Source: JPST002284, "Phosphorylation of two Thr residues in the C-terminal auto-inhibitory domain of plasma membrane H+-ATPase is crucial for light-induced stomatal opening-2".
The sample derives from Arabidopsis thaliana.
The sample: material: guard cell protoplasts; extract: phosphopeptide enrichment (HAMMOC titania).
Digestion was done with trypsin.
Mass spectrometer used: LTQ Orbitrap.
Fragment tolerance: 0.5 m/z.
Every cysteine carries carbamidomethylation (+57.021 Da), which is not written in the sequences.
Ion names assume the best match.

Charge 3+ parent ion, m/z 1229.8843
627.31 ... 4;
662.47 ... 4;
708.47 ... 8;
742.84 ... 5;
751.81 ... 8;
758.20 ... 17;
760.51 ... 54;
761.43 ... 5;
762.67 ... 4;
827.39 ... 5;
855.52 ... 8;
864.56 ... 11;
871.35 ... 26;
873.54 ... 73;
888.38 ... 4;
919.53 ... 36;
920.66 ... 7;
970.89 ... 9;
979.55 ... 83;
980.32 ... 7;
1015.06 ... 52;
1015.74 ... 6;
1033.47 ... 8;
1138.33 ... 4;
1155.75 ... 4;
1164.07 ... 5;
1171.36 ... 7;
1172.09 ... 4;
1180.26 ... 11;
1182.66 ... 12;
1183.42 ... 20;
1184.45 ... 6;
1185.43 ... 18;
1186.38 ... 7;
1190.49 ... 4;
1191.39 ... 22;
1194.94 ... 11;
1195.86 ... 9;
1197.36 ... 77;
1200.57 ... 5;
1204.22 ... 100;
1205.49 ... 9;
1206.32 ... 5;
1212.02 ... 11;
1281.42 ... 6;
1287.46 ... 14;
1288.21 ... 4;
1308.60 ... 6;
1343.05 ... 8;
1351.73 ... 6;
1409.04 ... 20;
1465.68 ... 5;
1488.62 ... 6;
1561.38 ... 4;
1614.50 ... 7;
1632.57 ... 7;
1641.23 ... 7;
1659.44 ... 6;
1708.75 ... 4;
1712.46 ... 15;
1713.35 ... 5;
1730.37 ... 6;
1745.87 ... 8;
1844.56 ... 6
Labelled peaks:
b5-H2O: 627.31
y6: 708.47
b6: 758.20
y14^2: 760.51
y16-H2O^2: 864.56
b7: 871.35
y16^2: 873.54
y8: 919.53
y8 isotope: 920.66
y18^2: 979.55
y19^2: 1015.06
y9: 1033.47
y22^2: 1155.75
b10-H3PO4: 1183.42
b10-H3PO4 isotope: 1184.45
b22-H3PO4^2: 1185.43
b21^2: 1190.49
precursor-H3PO4^3: 1197.36
y23^2: 1204.22
b10: 1281.42
y24^2: 1287.46
y12: 1308.60
y25-NH3^2 or y25-H2O^2: 1343.05
y25^2: 1351.73
y26^2: 1409.04
y27^2: 1465.68
y16: 1745.87
Top hit: (+42.01)-TEEQDLIDQS(+79.97)PPPSAPDPEPNSSTNPNSVIHPR (confidence 90%)
Monoisotopic mass: 3686.6374 Da | Precursor error: -1.7 ppm | Explained intensity: 72% | Observed mass: 3686.631 Da